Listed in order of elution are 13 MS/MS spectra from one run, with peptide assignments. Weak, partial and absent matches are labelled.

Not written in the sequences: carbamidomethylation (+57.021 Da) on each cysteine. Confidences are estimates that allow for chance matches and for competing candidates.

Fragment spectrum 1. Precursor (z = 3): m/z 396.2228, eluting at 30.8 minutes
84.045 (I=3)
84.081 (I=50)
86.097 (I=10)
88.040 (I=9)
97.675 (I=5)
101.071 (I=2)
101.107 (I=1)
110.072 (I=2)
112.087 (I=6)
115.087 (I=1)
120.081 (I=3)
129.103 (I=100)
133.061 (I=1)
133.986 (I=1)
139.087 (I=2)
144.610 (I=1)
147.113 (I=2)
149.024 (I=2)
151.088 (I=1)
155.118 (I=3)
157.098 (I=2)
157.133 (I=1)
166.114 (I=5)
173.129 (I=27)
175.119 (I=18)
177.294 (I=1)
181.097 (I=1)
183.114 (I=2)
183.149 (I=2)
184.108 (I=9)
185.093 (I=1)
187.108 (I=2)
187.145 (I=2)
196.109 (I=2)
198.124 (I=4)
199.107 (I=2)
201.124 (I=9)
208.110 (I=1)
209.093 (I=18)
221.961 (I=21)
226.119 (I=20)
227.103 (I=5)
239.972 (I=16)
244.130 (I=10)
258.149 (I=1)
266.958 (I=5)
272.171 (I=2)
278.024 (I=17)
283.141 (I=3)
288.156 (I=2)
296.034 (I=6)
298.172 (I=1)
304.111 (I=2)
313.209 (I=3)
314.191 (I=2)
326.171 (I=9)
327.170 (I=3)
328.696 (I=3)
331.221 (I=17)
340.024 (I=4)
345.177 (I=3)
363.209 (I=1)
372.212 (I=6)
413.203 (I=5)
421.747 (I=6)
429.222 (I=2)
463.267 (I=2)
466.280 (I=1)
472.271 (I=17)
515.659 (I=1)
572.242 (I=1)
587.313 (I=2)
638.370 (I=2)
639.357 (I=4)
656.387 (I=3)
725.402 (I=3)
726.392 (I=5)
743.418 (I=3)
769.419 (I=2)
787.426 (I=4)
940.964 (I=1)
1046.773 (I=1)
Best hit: DKTVSPLDRR
Posterior probability: 0.99
Not ruled out: none
Error: -0.0 ppm
Marked peaks: imm. K-NH3 (84.081) | imm. L/I (86.097) | a1 (88.040) | imm. K (101.107) | imm. R-NH3 (112.087) | y2 2+ (166.114) | y1 (175.119) | b2-H2O (226.119) | b2-NH3 (227.103) | b2 (244.130) | internal TVS (288.156) | y2-H2O (313.209) | y2-NH3 (314.191) | internal PLD (326.171) | b3-H2O (327.170) | y5 2+ (328.696) | y2 (331.221) | b3 (345.177) | y6-H2O 2+ (363.209) | y6 2+ (372.212) | internal SPLD (413.203) | y7 2+ (421.747) | y3-NH3 (429.222) | y8-H2O 2+ (463.267) | y8 2+ (472.271) | y5-H2O (638.370) | y5-NH3 (639.357) | y5 (656.387) | y6-H2O (725.402) | y6-NH3 (726.392) | y6 (743.418)

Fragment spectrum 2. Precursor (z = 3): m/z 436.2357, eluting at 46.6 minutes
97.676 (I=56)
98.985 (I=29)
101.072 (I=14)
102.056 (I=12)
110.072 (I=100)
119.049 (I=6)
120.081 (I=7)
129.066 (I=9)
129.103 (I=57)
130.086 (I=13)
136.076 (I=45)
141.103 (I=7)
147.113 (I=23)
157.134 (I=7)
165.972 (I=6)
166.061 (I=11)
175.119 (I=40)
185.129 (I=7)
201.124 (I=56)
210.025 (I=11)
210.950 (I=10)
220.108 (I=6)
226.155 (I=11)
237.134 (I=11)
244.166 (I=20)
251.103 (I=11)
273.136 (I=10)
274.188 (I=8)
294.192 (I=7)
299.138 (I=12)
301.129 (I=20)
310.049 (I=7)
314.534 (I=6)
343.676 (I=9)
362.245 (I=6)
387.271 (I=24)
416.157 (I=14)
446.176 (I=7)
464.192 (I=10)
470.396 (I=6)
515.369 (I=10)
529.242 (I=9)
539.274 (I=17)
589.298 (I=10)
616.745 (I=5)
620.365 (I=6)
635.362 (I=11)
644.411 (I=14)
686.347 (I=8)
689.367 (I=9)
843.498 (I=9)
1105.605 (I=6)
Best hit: HYYAQEKLVR
Posterior probability: 0.99
Not ruled out: none
Error: +1.8 ppm
Marked peaks: imm. Q (101.072) | imm. E (102.056) | imm. H (110.072) | imm. Y (136.076) | y1 (175.119) | a2 (273.136) | y2 (274.188) | b2 (301.129) | y3 (387.271) | b3-H2O (446.176) | b3 (464.192) | y4 (515.369) | y5 (644.411) | y7 (843.498)

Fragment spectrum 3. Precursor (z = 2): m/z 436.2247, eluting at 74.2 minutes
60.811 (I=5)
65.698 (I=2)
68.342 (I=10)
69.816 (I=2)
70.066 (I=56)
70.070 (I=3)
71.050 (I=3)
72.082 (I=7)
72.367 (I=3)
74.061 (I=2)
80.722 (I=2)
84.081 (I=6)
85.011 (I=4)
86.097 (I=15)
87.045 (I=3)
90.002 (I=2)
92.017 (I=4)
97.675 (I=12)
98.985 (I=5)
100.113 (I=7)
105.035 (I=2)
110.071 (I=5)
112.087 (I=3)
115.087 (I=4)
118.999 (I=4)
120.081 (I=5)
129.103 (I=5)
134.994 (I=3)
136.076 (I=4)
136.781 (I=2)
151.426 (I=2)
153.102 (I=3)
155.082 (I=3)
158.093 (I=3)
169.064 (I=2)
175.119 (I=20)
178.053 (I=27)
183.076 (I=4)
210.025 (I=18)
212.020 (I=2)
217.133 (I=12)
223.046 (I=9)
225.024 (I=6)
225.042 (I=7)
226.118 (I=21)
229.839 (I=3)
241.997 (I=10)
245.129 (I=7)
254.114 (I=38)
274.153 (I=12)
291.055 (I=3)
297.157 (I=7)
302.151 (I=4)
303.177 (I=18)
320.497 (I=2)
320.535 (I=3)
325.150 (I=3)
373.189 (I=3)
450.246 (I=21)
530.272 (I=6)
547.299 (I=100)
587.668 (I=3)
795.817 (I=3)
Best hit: [-17.0265]-QAAAPFGAR
Posterior probability: 0.99
Not ruled out: none
Error: +0.1 ppm
Marked peaks: imm. P (70.066) | imm. R-NH3 (112.087) | imm. F (120.081) | a2 (155.082) | y1-NH3 (158.093) | y1 (175.119) | b2 (183.076) | internal PF-CO (217.133) | a3 (226.118) | internal PF (245.129) | b3 (254.114) | y5 2+ (274.153) | a4 (297.157) | internal PFG (302.151) | y3 (303.177) | b4 (325.150) | internal APFG (373.189) | y4 (450.246) | y5-NH3 (530.272) | y5 (547.299)

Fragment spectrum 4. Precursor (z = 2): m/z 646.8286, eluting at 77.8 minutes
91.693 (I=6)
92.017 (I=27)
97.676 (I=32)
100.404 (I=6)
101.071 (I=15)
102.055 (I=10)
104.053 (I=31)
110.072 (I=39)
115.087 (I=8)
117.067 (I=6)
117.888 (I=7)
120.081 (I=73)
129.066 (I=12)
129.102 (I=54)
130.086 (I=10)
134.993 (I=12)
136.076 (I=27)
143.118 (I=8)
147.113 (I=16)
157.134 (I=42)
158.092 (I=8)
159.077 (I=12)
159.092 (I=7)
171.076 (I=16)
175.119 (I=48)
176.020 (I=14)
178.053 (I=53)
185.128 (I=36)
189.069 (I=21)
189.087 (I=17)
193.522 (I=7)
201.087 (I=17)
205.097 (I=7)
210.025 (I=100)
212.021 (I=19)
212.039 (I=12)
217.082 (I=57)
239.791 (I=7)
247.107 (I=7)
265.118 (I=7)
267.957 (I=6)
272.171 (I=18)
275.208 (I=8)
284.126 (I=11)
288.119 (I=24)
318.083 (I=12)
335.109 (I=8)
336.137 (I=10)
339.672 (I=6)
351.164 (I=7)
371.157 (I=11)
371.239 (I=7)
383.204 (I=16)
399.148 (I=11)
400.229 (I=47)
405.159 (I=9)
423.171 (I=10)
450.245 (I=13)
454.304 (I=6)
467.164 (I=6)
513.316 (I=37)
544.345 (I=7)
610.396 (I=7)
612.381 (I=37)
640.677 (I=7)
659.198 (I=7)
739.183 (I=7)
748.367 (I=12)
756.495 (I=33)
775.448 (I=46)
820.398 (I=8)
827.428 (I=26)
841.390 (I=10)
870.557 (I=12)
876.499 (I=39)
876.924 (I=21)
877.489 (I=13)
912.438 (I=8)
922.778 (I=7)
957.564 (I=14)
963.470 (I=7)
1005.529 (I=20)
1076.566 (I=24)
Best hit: TDAETYVLPQR
Posterior probability: 0.99
Not ruled out: none
Error: +1.4 ppm
Marked peaks: imm. Q (101.071) | imm. E (102.055) | imm. Y (136.076) | y1-NH3 (158.092) | y1 (175.119) | a2 (189.087) | b2 (217.082) | b3 (288.119) | y3-NH3 (383.204) | b4-H2O (399.148) | y3 (400.229) | y4 (513.316) | y5 (612.381) | y6 (775.448) | y7 (876.499) | y8 (1005.529) | y9 (1076.566)

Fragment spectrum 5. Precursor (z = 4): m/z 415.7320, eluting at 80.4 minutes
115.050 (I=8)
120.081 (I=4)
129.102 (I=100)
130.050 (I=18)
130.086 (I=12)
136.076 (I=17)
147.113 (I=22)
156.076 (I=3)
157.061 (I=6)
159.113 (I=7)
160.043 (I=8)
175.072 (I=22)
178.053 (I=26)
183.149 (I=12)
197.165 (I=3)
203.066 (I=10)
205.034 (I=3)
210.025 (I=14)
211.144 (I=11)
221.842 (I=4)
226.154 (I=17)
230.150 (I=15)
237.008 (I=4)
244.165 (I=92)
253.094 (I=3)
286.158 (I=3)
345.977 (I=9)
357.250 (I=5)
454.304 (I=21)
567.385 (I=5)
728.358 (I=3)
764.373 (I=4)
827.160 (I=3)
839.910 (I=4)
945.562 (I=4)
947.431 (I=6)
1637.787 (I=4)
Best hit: DSVRDYQTKIPLPK
Posterior probability: 0.90
Not ruled out: none
Error: -0.2 ppm
Marked peaks: y1-H2O (129.102) | y1-NH3 (130.086) | imm. Y (136.076) | y1 (147.113) | a2 (175.072) | internal IP-CO (183.149) | b2 (203.066) | internal IP (211.144) | y2-H2O (226.154) | internal TK (230.150) | y2 (244.165) | y3 (357.250) | y4 (454.304) | y5 (567.385) | b8-H2O (947.431)

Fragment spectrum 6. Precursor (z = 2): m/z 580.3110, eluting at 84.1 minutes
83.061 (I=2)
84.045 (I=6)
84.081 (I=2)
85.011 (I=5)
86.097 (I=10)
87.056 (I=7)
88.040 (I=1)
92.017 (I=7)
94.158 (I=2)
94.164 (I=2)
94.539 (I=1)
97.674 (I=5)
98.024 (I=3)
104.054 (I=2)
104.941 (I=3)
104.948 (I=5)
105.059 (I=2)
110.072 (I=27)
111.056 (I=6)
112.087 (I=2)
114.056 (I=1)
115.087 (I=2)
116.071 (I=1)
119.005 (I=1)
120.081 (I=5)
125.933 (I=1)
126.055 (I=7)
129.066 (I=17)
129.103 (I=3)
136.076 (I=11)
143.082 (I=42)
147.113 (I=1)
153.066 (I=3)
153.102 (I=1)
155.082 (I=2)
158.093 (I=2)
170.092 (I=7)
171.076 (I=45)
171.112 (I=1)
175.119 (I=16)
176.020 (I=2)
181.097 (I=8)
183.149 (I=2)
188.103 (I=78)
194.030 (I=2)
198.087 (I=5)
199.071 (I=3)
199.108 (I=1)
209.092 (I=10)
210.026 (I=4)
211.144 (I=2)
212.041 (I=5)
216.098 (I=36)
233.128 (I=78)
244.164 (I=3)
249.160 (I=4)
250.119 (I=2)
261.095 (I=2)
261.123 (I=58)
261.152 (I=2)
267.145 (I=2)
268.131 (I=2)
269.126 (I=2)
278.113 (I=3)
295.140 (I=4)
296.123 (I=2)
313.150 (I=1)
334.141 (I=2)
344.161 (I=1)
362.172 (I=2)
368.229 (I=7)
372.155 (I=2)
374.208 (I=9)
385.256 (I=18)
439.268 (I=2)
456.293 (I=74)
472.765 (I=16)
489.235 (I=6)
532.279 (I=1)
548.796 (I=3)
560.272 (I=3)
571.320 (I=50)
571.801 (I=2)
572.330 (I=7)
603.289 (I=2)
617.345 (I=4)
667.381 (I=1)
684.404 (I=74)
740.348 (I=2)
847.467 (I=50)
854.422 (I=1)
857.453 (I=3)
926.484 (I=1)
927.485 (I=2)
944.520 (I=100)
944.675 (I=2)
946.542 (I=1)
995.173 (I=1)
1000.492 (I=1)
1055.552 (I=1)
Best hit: NTPYLDAPLR
Posterior probability: 0.99
Not ruled out: none
Error: +3.6 ppm
Marked peaks: imm. L/I (86.097) | a1 (87.056) | imm. D (88.040) | imm. R-NH3 (112.087) | imm. Y (136.076) | y1-NH3 (158.093) | internal TP-CO (171.112) | y1 (175.119) | internal TP-H2O (181.097) | internal PL-CO (183.149) | a2 (188.103) | b2-H2O (198.087) | b2-NH3 (199.071) | internal TP (199.108) | internal PL (211.144) | b2 (216.098) | internal PY-CO (233.128) | internal PY (261.123) | b3-H2O (295.140) | b3-NH3 (296.123) | b3 (313.150) | internal TPY-H2O (344.161) | internal TPY (362.172) | y3-NH3 (368.229) | internal PYL (374.208) | y3 (385.256) | y4-NH3 (439.268) | y4 (456.293) | y8 2+ (472.765) | internal PYLD (489.235) | internal PYLDA (560.272) | y5 (571.320) | precursor-NH3 2+ (571.801) | y6-NH3 (667.381) | y6 (684.404) | y7 (847.467) | y8-NH3 (927.485) | y8 (944.520)

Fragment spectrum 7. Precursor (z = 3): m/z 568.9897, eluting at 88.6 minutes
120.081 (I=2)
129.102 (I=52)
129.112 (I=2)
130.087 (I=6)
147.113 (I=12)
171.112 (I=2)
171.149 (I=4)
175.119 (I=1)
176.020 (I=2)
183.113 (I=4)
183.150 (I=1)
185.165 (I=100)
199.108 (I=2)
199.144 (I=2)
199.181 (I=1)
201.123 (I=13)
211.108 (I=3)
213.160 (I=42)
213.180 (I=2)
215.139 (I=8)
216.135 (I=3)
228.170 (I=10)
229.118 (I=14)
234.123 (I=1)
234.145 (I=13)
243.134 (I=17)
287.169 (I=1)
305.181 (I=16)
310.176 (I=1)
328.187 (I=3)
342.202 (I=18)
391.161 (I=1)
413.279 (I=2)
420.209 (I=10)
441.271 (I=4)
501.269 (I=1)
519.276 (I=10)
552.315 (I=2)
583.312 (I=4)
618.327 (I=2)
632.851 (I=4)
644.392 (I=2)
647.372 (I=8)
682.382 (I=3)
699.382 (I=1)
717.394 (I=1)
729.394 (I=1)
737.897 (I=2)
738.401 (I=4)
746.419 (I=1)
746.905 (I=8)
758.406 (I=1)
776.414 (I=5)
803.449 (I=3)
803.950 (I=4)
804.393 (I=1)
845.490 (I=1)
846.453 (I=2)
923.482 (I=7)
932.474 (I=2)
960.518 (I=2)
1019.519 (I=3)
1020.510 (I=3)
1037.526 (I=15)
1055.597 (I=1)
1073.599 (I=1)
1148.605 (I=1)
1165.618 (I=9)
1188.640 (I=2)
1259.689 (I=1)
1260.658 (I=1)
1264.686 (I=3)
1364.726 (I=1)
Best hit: VLEVVKNFEKVDASK
Posterior probability: 0.99
Not ruled out: none
Error: +0.9 ppm
Marked peaks: imm. F (120.081) | y1-H2O (129.102) | y1-NH3 (130.087) | y1 (147.113) | internal VV-CO (171.149) | a2 (185.165) | internal VV (199.144) | internal EV-CO (201.123) | internal EV-H2O (211.108) | b2 (213.160) | internal LE-CO (215.139) | y2-H2O (216.135) | internal VK (228.170) | internal EV (229.118) | y2 (234.145) | internal LE (243.134) | y3-H2O (287.169) | y3 (305.181) | internal EVV-H2O (310.176) | internal EVV (328.187) | b3 (342.202) | internal NFE (391.161) | a4 (413.279) | y4 (420.209) | b4 (441.271) | y5-H2O (501.269) | y5 (519.276) | y10 2+ (583.312) | y11 2+ (632.851) | y6 (647.372) | y12 2+ (682.382) | y13-H2O 2+ (737.897) | y13-H2O 2+ isotope (738.401) | y13 2+ (746.905) | y7-H2O (758.406) | y7 (776.414) | y14 2+ (803.449) | y14 2+ isotope (803.950) | y8 (923.482) | y9-H2O (1019.519) | y9 (1037.526) | y10 (1165.618) | y11 (1264.686)

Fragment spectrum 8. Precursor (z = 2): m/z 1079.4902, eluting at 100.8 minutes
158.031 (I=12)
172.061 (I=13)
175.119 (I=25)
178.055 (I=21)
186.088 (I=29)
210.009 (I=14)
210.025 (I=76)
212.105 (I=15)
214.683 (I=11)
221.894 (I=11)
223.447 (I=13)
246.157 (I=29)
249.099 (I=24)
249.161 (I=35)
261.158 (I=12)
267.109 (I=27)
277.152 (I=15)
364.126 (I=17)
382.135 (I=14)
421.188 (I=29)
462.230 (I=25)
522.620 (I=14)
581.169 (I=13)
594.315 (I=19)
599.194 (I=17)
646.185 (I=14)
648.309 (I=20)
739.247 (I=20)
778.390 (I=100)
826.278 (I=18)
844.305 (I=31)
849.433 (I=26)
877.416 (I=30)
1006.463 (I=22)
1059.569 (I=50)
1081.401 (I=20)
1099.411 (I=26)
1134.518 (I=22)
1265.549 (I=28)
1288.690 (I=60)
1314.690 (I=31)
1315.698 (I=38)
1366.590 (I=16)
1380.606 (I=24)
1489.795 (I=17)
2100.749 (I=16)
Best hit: EHDGCASSPSAPLAPLFCNK
Posterior probability: 0.90
Not ruled out: none
Error: +1.8 ppm
Marked peaks: b2-H2O (249.099) | y2 (261.158) | b2 (267.109) | b3-H2O (364.126) | b3 (382.135) | y3 (421.188) | b5-H2O (581.169) | b5 (599.194) | b7-H2O (739.247) | y6 (778.390) | b8-H2O (826.278) | b8 (844.305) | y7 (849.433) | y19-NH3 2+ (1006.463) | y9 (1059.569) | b11-H2O (1081.401) | b11 (1099.411) | y12 (1314.690) | y12 isotope (1315.698) | b14 (1380.606)

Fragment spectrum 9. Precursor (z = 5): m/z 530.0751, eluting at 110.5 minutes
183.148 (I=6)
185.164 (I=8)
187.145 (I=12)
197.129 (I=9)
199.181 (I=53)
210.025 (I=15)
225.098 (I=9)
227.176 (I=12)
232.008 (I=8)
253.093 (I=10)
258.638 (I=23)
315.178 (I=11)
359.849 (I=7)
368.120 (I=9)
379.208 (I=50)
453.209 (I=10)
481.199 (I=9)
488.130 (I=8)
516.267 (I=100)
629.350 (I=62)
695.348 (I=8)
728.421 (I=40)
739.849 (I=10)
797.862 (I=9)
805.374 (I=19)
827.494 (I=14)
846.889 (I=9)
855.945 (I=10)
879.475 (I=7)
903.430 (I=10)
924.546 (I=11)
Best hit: ILDDHGATLDEARPSMPVVLHGFR
Posterior probability: 0.90
Not ruled out: none
Error: +0.3 ppm
Marked peaks: internal PV (197.129) | a2 (199.181) | internal DH-CO (225.098) | b2 (227.176) | internal DH (253.093) | y4 2+ (258.638) | y5 2+ (315.178) | internal DDH (368.120) | y3 (379.208) | y4 (516.267) | y5 (629.350) | b13-H2O 2+ (695.348) | y6 (728.421) | b8-H2O (805.374) | y7 (827.494) | y15 2+ (855.945) | y8 (924.546)

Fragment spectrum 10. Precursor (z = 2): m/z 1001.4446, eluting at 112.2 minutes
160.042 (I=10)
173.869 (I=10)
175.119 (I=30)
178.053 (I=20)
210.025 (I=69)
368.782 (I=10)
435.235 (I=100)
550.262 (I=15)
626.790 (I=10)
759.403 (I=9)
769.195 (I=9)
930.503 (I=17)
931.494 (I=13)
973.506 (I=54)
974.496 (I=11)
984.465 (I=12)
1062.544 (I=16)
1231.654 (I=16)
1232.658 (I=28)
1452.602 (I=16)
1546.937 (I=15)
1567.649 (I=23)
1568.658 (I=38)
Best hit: REASYANVWEMDDPYR
Posterior probability: 0.60
Not ruled out: none
Marked peaks: y1 (175.119) | y3 (435.235) | y4 (550.262) | b13 (1567.649) | b13 isotope (1568.658)

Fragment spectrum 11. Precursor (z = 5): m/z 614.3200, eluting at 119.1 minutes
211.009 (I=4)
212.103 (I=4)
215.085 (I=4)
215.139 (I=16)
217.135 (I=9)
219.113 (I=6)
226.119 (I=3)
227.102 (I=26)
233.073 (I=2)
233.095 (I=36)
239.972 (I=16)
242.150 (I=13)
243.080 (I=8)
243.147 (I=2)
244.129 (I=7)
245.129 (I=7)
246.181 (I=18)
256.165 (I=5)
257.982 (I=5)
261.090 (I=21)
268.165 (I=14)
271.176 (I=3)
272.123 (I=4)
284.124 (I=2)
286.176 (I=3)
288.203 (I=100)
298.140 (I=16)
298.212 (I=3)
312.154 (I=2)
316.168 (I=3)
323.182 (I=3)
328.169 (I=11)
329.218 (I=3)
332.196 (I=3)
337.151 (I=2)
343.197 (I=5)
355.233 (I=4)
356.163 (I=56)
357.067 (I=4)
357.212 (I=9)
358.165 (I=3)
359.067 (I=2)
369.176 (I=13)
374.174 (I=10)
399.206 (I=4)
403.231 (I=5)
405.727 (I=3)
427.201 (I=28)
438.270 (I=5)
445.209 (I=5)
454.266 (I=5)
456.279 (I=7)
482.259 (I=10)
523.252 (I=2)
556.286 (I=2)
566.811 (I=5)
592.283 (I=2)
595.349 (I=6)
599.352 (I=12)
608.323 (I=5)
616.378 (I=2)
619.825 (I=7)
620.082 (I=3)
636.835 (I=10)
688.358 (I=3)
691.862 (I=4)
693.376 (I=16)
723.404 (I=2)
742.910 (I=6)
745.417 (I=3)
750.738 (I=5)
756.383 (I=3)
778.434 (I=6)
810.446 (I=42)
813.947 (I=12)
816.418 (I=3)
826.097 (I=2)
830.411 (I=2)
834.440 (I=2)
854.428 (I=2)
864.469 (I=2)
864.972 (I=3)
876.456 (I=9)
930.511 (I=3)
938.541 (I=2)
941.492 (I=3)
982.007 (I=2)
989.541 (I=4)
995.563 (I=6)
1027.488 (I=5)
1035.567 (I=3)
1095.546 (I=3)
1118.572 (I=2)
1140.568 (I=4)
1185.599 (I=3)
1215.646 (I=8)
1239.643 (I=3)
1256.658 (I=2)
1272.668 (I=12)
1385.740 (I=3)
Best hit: EMLAFPEAALLQNKESYHGKPNPVDLR
Posterior probability: 0.99
Not ruled out: none
Error: +1.3 ppm
Marked peaks: internal PN (212.103) | internal FP-CO (217.135) | internal AF (219.113) | internal PE (227.102) | a2 (233.095) | internal LQ (242.150) | b2-H2O (243.080) | internal NK (243.147) | internal FP (245.129) | internal AAL (256.165) | b2 (261.090) | y2-NH3 (271.176) | internal EAA (272.123) | y2 (288.203) | internal PEA (298.140) | internal ALL (298.212) | internal PVD (312.154) | internal MLA (316.168) | internal HGK (323.182) | internal LAF (332.196) | internal LLQ (355.233) | b3-H2O (356.163) | internal PEAA (369.176) | b3 (374.174) | y3 (403.231) | y7 2+ (405.727) | b4-H2O (427.201) | b4 (445.209) | internal PEAAL (482.259) | internal PNPVD (523.252) | y10 2+ (566.811) | b5 (592.283) | internal PEAALL (595.349) | y5 (599.352) | y12 2+ (691.862) | y20 3+ (750.738) | y13 2+ (756.383) | y7 (810.446) | y22 3+ (826.097) | y8 (938.541) | y9 (995.563)
Probably mixed in: LTAAVLGPELMEVRDVK, 3+, precursor 614.35. Ions: b2 (215.139) | y2 (246.181) | b3 (286.176) | b4 (357.212) | b5 (456.279) | y5 (616.378) | y6 (745.417) | y7 (876.456) | y8 (989.541) | y10 (1215.646) | y11 (1272.668) | y12 (1385.740)

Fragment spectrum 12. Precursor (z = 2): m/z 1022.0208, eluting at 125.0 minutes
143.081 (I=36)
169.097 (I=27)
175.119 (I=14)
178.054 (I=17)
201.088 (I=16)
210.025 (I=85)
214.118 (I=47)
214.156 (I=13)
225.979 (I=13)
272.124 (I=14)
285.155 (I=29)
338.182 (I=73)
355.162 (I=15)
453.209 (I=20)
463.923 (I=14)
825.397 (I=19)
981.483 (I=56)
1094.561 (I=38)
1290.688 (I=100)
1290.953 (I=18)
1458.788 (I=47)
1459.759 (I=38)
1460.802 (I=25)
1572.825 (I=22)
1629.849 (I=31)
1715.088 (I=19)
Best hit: AAAAEGGGPAPVIGVCVLDYR
Posterior probability: 0.99
Not ruled out: none
Error: +0.8 ppm
Marked peaks: b2 (143.081) | internal PA (169.097) | y1 (175.119) | internal AE (201.088) | b3 (214.118) | internal AAE (272.124) | b4 (285.155) | y2 (338.182) | y3 (453.209) | y6 (825.397) | y8 (981.483) | y9 (1094.561) | y11 (1290.688) | y13 (1458.788) | y15 (1572.825) | y16 (1629.849)

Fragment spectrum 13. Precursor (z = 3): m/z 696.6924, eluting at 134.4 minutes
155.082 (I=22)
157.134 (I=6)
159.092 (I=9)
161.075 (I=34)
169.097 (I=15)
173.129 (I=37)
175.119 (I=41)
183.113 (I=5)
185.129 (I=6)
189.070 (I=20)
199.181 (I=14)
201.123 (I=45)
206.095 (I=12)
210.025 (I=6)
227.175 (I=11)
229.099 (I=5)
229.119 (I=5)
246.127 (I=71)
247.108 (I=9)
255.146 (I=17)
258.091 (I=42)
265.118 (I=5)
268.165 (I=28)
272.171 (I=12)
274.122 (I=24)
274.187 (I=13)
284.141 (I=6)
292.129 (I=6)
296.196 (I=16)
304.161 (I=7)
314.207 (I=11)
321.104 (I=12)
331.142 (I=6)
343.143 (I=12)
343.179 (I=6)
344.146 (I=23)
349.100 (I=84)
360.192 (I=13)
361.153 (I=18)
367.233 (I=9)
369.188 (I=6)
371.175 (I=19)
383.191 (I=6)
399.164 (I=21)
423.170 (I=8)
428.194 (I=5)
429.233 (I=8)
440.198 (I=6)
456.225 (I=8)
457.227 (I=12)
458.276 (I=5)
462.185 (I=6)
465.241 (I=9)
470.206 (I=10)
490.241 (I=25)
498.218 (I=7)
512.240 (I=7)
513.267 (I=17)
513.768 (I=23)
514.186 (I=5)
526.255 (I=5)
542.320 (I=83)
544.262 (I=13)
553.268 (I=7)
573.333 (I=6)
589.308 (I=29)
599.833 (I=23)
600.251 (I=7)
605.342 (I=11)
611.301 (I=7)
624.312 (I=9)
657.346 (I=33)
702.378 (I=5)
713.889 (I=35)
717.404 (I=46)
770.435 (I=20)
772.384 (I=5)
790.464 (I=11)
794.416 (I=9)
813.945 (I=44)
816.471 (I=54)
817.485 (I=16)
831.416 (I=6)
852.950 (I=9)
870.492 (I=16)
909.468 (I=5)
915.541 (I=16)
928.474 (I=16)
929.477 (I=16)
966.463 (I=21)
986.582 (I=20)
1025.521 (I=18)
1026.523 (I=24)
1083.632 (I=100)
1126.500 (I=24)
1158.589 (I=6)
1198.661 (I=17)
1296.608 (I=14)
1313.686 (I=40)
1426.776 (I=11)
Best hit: GMCLSLLDDPAVVKVWER
Posterior probability: 0.99
Not ruled out: none
Error: +0.5 ppm
Marked peaks: imm. W (159.092) | a2 (161.075) | internal PA (169.097) | internal LS-CO (173.129) | y1 (175.119) | internal LS-H2O (183.113) | b2 (189.070) | internal LL-CO (199.181) | internal LS (201.123) | internal LL (227.175) | internal LD (229.119) | internal CL-CO (246.127) | internal PAV (268.165) | internal CL (274.122) | internal LSL-H2O (296.196) | y2 (304.161) | internal LSL (314.207) | a3 (321.104) | internal CLS-H2O (343.143) | internal LDD (344.146) | b3 (349.100) | internal CLS (361.153) | internal PAVV (367.233) | internal DPAV (383.191) | internal SLLD (429.233) | internal LLDD (457.227) | y7 2+ (458.276) | b4 (462.185) | y3 (490.241) | y9 2+ (542.320) | y4 (589.308) | y10 2+ (599.833) | y11 2+ (657.346) | y12 2+ (713.889) | y5 (717.404) | y13 2+ (770.435) | y14 2+ (813.945) | y6 (816.471) | y15 2+ (870.492) | y7 (915.541) | y8 (986.582) | y9 (1083.632) | y10 (1198.661) | y11 (1313.686) | y12 (1426.776)

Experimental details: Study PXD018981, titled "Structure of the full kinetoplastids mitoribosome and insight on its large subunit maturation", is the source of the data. Organisms in this study: Leishmania tarentolae and Trypanosoma cruzi cruzi. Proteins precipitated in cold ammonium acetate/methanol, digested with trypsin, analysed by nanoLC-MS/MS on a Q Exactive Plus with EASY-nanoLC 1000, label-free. Peptides were produced with trypsin as the protease. Acquired with HCD fragmentation.